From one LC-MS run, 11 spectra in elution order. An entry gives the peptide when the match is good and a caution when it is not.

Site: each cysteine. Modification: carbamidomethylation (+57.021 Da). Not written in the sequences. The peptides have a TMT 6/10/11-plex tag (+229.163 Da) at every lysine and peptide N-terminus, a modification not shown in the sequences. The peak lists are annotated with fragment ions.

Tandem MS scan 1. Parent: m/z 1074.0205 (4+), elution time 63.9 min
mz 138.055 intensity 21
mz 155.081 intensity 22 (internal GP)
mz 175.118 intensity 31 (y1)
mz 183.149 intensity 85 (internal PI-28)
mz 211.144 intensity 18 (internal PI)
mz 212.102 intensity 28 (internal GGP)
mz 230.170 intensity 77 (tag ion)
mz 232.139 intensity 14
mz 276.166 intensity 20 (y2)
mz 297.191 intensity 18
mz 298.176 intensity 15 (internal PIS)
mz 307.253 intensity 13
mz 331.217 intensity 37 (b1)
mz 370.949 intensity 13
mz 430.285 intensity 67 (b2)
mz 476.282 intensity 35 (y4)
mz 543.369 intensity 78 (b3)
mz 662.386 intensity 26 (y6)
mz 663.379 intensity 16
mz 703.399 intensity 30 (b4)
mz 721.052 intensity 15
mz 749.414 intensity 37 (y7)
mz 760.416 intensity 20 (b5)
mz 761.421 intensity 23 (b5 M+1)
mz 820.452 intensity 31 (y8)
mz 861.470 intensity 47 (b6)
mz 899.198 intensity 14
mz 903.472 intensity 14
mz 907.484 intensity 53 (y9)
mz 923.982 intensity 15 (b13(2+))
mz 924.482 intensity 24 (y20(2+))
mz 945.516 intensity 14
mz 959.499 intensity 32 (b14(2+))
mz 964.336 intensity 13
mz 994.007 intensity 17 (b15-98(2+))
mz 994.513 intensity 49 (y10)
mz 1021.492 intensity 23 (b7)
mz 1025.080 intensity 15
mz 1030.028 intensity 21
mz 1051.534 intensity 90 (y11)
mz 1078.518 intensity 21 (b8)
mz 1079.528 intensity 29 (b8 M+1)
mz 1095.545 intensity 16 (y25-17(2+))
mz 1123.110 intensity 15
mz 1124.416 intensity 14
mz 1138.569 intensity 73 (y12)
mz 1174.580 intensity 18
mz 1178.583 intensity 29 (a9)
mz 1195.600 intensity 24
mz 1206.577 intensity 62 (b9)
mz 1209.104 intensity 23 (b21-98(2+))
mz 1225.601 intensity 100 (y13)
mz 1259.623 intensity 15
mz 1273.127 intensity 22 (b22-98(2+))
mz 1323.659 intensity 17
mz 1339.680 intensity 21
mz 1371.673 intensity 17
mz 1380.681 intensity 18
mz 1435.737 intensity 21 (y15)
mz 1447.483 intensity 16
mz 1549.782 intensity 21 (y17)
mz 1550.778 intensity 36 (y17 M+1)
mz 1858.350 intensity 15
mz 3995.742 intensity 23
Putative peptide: TVLCGTCGQPADKAS[+79.9663]ASGSGAQVGGPISSGSSASSVTVTR with an M+2 precursor
Assignment confidence: 65%
Not ruled out: TVLCGTCGQPADKASAS[+79.9663]GSGAQVGGPISSGSSASSVTVTR with an M+2 precursor (prob. 20%); TVLCGTCGQPADKASASGS[+79.9663]GAQVGGPISSGSSASSVTVTR with an M+2 precursor (prob. 15%)
Species: Homo sapiens

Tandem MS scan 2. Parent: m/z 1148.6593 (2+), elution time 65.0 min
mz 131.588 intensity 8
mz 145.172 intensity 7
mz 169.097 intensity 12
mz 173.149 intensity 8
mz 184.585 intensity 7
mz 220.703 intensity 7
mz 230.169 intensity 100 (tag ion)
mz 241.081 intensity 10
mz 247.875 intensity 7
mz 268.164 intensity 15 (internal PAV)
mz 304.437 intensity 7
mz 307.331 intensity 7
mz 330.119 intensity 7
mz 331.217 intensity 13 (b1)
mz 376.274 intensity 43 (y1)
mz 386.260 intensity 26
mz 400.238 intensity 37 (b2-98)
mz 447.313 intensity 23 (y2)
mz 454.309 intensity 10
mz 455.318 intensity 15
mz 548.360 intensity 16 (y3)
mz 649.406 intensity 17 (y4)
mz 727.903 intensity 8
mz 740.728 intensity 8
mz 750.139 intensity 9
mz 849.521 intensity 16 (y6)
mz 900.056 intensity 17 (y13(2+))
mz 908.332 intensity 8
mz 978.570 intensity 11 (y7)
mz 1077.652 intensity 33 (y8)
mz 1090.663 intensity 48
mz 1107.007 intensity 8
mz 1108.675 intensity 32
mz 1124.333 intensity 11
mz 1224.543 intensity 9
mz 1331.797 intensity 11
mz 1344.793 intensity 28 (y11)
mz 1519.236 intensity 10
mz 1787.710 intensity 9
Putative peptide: TS[+79.9663]PKPAVVETVTTAK
Assignment confidence: 99%
Precursor error: -0.8 ppm
Species: Homo sapiens

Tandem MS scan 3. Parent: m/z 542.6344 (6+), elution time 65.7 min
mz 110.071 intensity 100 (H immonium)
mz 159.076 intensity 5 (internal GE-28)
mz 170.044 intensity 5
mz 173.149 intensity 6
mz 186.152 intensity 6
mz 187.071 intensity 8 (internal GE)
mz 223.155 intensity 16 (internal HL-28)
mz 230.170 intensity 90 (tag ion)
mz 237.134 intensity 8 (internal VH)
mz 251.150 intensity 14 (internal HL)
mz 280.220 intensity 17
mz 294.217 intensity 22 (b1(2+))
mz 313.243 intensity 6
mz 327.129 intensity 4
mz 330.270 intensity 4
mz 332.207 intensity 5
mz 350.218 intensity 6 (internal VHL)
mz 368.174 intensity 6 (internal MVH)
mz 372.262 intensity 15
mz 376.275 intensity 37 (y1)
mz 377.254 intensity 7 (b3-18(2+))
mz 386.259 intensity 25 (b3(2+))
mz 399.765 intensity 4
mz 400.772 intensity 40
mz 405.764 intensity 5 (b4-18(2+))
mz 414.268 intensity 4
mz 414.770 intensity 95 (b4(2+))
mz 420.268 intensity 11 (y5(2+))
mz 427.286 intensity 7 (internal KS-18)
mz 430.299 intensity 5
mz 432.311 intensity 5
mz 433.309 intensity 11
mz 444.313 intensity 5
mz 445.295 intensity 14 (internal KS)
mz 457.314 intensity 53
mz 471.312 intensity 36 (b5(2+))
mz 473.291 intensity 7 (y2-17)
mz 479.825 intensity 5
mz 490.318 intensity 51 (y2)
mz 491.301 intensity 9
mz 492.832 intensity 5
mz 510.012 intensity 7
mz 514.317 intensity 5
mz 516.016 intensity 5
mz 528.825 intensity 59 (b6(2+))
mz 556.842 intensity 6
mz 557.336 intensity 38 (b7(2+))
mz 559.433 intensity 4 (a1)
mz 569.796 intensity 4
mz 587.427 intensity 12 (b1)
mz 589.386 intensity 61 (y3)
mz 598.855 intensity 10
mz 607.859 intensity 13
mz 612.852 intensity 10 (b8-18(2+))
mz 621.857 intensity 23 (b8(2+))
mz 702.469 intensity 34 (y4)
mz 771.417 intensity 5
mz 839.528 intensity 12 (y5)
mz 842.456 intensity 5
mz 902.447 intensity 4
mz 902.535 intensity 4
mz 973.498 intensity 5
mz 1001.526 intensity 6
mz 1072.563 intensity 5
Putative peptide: KPSGLN[+0.9840]GEAS[+79.9663]KSQEMVHLVNK
Assignment confidence: 90%
Precursor error: +0.7 ppm
Species: Homo sapiens

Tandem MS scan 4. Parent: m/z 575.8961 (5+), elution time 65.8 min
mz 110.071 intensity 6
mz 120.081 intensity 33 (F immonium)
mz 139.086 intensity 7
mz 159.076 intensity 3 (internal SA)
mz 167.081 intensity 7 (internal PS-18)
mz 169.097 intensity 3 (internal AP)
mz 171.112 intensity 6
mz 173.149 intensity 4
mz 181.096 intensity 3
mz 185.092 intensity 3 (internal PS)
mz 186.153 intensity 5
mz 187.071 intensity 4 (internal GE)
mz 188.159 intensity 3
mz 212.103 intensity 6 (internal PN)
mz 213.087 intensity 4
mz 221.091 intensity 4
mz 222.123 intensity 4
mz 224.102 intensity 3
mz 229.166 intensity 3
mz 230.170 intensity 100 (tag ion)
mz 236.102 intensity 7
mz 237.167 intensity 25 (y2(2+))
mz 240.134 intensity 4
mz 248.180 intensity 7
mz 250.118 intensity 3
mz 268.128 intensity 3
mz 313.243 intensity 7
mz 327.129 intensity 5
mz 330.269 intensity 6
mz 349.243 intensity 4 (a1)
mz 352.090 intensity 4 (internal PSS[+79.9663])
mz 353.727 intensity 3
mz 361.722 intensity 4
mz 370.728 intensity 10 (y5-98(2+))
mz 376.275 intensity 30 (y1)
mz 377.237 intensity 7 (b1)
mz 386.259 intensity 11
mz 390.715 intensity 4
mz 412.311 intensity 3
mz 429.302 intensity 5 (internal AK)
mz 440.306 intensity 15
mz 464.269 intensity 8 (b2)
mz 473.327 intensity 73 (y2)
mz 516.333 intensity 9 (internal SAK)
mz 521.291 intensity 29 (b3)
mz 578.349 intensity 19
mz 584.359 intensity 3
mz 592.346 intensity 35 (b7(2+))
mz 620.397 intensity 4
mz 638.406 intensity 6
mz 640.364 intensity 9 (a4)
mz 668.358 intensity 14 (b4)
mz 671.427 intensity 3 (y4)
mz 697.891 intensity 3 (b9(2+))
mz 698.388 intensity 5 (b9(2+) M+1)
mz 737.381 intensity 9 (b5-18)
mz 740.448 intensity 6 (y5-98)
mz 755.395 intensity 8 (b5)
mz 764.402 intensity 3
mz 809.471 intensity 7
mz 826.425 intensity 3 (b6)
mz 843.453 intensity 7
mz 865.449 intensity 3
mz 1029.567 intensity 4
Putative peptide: FSGFSAKPNNSGEAPSS[+79.9663]PTPK with an M+1 precursor
Assignment confidence: 95%
Species: Homo sapiens

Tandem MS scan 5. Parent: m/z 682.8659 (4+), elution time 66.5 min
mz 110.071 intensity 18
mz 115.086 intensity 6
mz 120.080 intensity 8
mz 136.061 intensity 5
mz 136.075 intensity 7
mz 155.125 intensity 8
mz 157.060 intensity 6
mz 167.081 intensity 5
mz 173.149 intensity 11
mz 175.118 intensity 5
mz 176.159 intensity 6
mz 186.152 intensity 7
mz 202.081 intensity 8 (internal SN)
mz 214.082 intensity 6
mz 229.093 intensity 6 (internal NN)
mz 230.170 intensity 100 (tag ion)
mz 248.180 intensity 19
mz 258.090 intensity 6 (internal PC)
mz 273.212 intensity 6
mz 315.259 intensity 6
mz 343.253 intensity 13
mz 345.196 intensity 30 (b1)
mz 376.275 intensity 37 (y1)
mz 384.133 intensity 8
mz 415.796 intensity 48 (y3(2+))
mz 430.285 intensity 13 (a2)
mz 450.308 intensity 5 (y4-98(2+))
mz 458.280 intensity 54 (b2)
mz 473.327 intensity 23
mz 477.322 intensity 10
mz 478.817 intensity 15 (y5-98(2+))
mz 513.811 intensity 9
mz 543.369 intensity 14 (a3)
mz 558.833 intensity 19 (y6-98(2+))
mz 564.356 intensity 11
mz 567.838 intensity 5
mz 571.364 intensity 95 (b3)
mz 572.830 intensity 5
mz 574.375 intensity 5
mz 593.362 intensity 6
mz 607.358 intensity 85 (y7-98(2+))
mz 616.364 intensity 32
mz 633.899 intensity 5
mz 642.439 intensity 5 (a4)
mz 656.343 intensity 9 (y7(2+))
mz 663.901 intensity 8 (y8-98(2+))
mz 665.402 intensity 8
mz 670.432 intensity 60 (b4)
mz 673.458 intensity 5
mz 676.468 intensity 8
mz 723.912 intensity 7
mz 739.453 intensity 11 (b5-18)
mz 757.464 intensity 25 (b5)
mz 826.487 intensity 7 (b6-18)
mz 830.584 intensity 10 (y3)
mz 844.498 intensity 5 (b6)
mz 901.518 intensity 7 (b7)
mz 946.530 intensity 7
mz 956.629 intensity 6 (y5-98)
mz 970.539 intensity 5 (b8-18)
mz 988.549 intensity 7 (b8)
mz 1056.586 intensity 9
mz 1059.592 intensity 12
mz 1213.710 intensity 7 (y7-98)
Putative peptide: DLLVSSGSNNSLPCGS[+79.9663]PKK with an M+1 precursor
Assignment confidence: 99%
Species: Homo sapiens

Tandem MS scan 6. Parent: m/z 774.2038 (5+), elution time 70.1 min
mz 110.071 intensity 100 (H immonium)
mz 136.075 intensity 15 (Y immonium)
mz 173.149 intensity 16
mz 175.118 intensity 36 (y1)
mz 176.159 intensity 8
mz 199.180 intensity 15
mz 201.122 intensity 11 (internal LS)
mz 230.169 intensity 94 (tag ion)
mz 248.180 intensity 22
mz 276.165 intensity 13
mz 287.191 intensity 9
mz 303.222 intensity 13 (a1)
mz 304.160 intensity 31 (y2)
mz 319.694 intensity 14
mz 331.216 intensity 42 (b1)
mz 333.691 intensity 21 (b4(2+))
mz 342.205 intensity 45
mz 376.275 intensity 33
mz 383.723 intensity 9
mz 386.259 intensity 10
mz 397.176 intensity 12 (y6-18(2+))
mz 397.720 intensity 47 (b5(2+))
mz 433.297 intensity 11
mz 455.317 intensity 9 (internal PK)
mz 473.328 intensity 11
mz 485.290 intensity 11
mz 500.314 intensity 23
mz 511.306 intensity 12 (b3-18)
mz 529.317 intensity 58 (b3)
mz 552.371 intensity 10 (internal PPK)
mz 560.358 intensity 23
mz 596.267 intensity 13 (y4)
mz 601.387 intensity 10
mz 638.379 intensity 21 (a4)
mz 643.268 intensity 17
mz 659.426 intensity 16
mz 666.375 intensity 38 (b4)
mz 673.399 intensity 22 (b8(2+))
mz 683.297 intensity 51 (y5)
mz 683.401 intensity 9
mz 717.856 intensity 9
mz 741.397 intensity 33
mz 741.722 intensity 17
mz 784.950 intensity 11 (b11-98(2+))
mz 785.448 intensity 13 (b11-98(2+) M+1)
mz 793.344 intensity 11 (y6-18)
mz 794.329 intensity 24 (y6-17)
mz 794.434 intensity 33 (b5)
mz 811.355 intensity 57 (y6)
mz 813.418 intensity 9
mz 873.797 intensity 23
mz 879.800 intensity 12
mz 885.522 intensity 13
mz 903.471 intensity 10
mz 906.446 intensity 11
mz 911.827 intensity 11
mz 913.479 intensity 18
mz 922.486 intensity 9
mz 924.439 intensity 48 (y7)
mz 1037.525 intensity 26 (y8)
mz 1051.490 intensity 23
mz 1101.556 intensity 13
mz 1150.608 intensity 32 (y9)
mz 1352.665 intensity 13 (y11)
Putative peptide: TPTHQPPKPGS[+79.9663]PGRPACPLSN[+0.9840]LLLQSYEER
Assignment confidence: 60%
Not ruled out: TPTHQPPKPGS[+79.9663]PGRPACPLSNLLLQSYEER with an M+1 precursor (prob. 25%)
Species: Homo sapiens

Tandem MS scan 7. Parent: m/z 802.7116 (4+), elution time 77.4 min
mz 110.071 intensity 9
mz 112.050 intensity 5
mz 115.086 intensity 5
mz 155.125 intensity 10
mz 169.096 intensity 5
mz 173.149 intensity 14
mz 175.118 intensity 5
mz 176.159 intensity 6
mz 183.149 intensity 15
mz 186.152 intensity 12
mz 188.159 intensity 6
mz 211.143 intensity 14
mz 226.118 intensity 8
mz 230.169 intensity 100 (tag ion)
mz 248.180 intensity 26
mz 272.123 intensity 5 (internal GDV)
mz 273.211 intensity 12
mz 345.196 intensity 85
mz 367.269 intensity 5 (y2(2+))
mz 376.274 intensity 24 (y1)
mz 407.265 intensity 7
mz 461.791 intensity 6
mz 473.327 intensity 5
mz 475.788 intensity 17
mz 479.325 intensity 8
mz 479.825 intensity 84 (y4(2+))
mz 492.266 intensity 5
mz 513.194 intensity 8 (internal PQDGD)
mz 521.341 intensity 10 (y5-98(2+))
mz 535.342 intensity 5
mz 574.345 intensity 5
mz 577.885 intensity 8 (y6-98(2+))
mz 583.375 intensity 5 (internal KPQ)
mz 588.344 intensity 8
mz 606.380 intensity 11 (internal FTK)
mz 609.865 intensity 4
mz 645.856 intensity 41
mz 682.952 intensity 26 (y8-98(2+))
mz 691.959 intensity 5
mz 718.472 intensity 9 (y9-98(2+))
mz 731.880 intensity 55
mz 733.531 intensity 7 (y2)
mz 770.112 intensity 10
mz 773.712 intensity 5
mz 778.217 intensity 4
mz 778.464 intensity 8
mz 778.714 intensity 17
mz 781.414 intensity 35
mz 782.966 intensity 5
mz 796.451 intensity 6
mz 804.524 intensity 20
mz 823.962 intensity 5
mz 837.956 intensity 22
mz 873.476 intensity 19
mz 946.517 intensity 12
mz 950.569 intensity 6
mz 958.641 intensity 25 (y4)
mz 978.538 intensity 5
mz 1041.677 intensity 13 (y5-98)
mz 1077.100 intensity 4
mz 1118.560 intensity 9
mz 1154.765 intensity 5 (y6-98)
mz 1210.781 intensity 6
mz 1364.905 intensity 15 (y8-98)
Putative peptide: NFTKPQDGDVIAPLIT[+79.9663]PQKK with an M+1 precursor
Assignment confidence: 60%
Not ruled out: something unlisted (prob. 40%)

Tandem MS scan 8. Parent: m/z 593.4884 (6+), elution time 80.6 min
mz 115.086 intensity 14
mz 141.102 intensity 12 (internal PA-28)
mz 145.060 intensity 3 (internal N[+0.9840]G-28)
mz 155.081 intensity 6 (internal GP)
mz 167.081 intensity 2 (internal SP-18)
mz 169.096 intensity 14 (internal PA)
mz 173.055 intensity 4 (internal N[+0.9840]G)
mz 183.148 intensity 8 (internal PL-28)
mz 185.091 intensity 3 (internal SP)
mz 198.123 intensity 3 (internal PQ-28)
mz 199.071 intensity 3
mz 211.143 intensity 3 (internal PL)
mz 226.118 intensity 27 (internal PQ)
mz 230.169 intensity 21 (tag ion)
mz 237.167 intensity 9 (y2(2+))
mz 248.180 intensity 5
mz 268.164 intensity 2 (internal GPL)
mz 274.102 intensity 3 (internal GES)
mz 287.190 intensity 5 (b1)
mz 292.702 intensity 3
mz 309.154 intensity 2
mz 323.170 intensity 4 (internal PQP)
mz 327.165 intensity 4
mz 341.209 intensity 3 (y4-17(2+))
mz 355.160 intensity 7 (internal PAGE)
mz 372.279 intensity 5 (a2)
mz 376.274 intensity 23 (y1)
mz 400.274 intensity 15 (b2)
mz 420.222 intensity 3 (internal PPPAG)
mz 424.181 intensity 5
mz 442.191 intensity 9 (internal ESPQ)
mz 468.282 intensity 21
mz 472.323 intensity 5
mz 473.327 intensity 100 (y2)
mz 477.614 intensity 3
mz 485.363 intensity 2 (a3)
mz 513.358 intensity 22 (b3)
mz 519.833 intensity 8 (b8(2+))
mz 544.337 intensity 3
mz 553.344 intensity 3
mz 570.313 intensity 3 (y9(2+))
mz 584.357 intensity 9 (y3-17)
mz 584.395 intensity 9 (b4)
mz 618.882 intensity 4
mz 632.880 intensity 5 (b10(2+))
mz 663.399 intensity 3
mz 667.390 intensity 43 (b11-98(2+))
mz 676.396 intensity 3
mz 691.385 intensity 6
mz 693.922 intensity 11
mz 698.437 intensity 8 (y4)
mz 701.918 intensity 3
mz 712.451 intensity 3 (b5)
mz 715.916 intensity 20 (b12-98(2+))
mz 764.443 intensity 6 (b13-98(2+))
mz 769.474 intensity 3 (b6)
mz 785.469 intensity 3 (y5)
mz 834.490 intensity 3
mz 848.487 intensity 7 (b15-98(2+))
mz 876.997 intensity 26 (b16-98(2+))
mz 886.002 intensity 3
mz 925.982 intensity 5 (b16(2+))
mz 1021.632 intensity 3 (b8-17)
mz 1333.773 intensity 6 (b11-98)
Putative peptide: GLLAQGLRPES[+79.9663]PPPAGPLLN[+0.9840]GAPAGESPQPK
Assignment confidence: 75%
Not ruled out: GLLAQGLRPES[+79.9663]PPPAGPLLNGAPAGESPQPK with an M+1 precursor (prob. 10%)
Species: Homo sapiens

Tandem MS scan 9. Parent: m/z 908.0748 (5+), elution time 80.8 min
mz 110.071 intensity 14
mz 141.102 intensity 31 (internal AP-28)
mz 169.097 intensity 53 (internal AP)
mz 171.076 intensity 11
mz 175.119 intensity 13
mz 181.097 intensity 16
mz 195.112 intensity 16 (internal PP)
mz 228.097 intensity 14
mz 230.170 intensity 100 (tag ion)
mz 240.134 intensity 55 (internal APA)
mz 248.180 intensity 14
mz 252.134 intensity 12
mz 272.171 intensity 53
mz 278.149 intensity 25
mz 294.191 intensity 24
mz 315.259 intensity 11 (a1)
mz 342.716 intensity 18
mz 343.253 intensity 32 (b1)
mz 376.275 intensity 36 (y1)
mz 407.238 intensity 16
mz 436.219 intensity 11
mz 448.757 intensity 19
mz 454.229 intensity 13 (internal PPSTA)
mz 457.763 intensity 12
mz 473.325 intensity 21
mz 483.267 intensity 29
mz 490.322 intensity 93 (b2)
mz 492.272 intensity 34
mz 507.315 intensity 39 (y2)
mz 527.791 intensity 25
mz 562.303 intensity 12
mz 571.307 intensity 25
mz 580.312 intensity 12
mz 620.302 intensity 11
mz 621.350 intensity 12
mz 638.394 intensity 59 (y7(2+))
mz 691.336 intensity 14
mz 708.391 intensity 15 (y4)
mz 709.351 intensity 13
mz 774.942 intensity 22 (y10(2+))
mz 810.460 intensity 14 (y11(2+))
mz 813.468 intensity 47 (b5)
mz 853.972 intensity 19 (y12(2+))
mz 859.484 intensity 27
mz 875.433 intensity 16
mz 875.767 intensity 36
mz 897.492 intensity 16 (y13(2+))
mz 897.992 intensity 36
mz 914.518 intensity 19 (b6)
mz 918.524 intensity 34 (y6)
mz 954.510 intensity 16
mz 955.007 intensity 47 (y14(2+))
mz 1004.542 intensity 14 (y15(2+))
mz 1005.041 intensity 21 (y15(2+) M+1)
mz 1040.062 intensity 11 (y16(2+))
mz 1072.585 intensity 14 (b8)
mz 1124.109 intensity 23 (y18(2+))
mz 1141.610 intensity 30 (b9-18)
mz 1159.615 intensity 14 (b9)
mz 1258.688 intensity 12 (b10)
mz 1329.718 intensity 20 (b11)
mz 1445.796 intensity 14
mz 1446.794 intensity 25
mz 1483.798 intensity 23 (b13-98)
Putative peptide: IFPPETSASVAAT[+79.9663]PPPSTASAPAAVN[+0.9840]SSASADKPLSNMK
Assignment confidence: 85%
Not ruled out: something unlisted (prob. 15%)
Precursor error: +5.7 ppm
Species: Homo sapiens

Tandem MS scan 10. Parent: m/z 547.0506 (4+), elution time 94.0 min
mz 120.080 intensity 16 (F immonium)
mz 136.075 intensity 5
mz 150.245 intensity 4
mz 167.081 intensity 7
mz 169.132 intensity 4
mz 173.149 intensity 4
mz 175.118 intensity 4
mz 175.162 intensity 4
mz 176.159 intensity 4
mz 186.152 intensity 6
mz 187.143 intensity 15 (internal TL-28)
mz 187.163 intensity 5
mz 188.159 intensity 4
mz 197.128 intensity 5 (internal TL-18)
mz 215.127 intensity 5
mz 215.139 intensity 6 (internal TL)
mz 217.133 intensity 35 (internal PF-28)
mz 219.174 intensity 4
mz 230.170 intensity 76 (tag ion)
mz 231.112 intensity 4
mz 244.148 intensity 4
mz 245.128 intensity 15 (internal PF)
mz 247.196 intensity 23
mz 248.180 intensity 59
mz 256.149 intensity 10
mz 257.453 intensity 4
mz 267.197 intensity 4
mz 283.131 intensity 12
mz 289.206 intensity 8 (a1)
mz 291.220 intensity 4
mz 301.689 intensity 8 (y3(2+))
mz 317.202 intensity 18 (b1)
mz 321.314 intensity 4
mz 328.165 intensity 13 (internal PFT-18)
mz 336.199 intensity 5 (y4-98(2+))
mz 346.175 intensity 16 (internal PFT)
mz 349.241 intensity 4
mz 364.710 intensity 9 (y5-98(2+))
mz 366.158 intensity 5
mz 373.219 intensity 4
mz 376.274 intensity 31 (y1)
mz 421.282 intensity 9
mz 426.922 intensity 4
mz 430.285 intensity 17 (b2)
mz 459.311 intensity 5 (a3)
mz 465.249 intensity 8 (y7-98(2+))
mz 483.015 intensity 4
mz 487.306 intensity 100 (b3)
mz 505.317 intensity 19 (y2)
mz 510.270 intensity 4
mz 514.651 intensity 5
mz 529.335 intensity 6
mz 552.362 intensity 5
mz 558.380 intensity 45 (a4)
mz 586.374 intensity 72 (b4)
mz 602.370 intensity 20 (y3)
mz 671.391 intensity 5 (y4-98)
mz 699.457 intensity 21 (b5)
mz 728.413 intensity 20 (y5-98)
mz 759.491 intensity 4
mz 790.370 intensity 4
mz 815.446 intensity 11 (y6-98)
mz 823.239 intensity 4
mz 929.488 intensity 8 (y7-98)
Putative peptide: SLGVLPFTLNSGS[+79.9663]PEK with an M+1 precursor
Assignment confidence: 95%
Species: Homo sapiens

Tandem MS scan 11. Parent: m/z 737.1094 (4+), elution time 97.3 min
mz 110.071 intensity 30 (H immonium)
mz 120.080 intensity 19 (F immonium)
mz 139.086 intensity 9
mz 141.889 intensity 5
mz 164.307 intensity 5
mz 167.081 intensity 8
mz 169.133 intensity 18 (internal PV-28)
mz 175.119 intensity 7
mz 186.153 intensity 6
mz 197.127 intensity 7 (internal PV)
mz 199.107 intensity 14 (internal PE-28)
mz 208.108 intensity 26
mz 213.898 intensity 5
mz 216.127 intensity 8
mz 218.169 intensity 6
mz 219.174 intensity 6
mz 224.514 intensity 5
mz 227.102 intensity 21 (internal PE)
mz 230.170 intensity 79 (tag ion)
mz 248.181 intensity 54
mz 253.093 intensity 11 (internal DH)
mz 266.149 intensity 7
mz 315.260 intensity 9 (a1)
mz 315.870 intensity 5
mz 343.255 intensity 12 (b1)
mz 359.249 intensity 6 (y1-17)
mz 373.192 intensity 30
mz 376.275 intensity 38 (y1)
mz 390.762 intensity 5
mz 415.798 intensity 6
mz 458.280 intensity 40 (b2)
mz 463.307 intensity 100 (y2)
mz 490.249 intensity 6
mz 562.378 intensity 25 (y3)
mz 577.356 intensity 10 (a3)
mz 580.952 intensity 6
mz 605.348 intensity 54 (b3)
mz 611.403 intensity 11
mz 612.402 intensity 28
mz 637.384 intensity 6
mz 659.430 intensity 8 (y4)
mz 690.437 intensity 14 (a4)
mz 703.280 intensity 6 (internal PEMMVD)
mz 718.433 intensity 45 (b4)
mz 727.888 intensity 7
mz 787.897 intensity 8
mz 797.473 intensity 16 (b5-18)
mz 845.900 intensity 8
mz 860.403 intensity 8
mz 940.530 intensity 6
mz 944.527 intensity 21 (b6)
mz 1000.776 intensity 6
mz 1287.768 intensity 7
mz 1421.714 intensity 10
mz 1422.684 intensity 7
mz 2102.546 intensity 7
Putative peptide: LDFLPEMMVDHCSLNSS[+79.9663]PVSK with an M+1 precursor
Assignment confidence: 60%
Not ruled out: LDFLPEMMVDHCSLNS[+79.9663]SPVSK with an M+1 precursor (prob. 15%); LDFLPEMMVDHCS[+79.9663]LNSSPVSK with an M+1 precursor (prob. 15%)
Species: Homo sapiens

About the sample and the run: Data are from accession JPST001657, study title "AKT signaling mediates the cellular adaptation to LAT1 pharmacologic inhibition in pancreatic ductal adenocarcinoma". The sample material stems from Homo sapiens. Cell lysates digested, labelled with tandem mass tags, phosphopeptides enriched by immobilized metal affinity chromatography (stepwise elution fractions); LC-MS/MS on a Q Exactive with MS2-based TMT quantitation. The enzyme used for digestion was trypsin. Measured on Q Exactive.